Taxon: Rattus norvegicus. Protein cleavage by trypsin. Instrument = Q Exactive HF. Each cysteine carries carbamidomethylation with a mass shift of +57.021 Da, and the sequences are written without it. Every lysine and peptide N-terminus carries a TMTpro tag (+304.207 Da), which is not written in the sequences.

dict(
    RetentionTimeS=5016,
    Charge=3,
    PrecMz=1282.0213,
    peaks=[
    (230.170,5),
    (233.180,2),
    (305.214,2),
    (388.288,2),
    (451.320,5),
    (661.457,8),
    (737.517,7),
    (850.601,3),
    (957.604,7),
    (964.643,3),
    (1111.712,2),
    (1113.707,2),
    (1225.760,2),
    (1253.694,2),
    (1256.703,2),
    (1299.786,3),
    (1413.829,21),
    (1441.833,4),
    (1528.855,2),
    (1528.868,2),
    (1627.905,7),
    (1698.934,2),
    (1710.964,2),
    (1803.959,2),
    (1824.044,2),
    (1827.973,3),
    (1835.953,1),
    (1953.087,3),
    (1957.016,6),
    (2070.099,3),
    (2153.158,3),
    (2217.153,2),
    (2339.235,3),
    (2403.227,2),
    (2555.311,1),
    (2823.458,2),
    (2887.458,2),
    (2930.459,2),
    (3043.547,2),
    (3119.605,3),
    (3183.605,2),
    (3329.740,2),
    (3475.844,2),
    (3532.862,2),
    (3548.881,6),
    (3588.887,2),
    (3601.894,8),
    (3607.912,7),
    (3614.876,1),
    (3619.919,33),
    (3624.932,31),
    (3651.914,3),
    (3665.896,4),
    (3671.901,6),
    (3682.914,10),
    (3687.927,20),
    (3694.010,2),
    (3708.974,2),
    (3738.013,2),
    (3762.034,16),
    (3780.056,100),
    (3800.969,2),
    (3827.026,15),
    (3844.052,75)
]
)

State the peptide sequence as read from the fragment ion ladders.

The precursor is at m/z 1282.0213, its charge is 3+, and its neutral mass is 3843.042 Da.

Stepping through the y ions from the C-terminus, beginning from water plus a proton (19.018):
y1 451.320: +432.302 = K(+304.21)
y3 661.457: +210.137 = a mass that would fit L/I + P
y(n) 957.604: +296.147 = a gap that this step does not resolve
y(n) 1113.707: +156.103 = R
y(n) 1299.786: +186.079 = W
y(n) 1413.829: +114.043 = N
y(n) 1528.855: +115.026 = D
y(n) 2403.227: +874.372 = a gap that this step does not resolve
The gap from the last y ion to the whole peptide (MH+) is 1440.82, which corresponds to a gap that this step does not resolve

The b ions, taken from the N-terminus, build up from a proton (1.007):
b1 737.517: +736.510 = K(+304.21) with the terminal +304.21
b2 850.601: +113.084 = L/I
b3 964.643: +114.042 = N
b4 1111.712: +147.069 = F
b5 1225.760: +114.048 = N
b7 1441.833: +216.073 = a mass that would fit D + T, or E + S
b(n) 1627.905: +186.072 = a mass that would fit W, or A + D, or E + G
b(n) 1698.934: +71.029 = A
b(n) 1827.973: +129.039 = E
b(n) 1957.016: +129.043 = E
b(n) 2070.099: +113.083 = L/I
b(n) 2217.153: +147.054 = M(+15.99)
b(n) 2887.458: +670.305 = a gap that this step does not resolve
b(n) 3183.605: +296.147 = a gap that this step does not resolve
Mass difference, last b ion to MH+ minus H2O: 642.43 = a gap that this step does not resolve

b 2217.153 plus y 1528.855 differs from the neutral mass plus two protons by 99.05 = V

Result: KLNFN(216.073 Da)(186.072 Da)AEELM[Oxidation]VDNWR(296.147 Da)(210.137 Da)K, incomplete where a mass is shown. I and L are not distinguished.

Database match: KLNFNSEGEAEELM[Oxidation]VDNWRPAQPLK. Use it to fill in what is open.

- SE: calculated 216.075, observed 216.073
- GE: calculated 186.064, observed 186.072
- PAQ: calculated 296.148, observed 296.147
- PL: calculated 210.137, observed 210.137
Peptide mass: 3843.045 Da (calculated).

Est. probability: 0.99
Interpreted peaks:
tag ion: 305.21
y1: 451.32
y3: 661.46
b1: 737.52
b2: 850.60
y6: 957.60
b3: 964.64
b4: 1111.71
y7: 1113.71
b5: 1225.76
y8: 1299.79
y9: 1413.83
b7: 1441.83
y10: 1528.86
b9: 1627.91
b10: 1698.93
y12-CH4SO: 1710.96
y13-CH4SO: 1824.04
b11: 1827.97
y14-CH4SO: 1953.09
b12: 1957.02
b13: 2070.10
y16-CH4SO: 2153.16
b14: 2217.15
y18-CH4SO: 2339.24
y18: 2403.23
y20-CH4SO: 2555.31
b19-CH4SO: 2823.46
b19: 2887.46
y23-CH4SO: 2930.46
y24-CH4SO: 3043.55
b22-CH4SO: 3119.61
b22: 3183.61
b24-CH4SO: 3329.74
p: 3844.05